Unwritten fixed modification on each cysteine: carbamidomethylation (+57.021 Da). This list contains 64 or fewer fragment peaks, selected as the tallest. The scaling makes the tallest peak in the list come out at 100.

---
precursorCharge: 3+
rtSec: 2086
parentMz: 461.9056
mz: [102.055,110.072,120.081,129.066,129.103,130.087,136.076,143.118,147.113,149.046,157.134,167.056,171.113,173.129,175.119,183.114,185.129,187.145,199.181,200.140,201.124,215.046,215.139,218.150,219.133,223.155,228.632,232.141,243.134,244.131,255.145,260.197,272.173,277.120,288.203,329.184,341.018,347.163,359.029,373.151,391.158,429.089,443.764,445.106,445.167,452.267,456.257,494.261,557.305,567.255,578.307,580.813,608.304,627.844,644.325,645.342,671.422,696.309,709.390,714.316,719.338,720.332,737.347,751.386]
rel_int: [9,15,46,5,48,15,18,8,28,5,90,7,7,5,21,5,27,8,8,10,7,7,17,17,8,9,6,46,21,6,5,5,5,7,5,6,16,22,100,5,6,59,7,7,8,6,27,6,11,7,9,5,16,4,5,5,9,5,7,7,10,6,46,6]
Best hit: VHENSFITPSPR
Assignment confidence: secure, 99%
Next best: n/a
Modifications: none; Precursor error: +0.5 ppm; Explained intensity: 17%; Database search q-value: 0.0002
Matched peaks: {"imm. F": 120.081, "y4": 456.257, "y1": 175.119, "imm. H": 110.072, "y5": 557.305, "imm. E": 102.055, "b5": 567.255, "b6": 714.316, "y4(2+)": 228.632, "y2": 272.173, "b6-H2O": 696.309, "y2-NH3": 255.145}

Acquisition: Enzyme: trypsin. These are HCD spectra acquired on Q Exactive HF-X.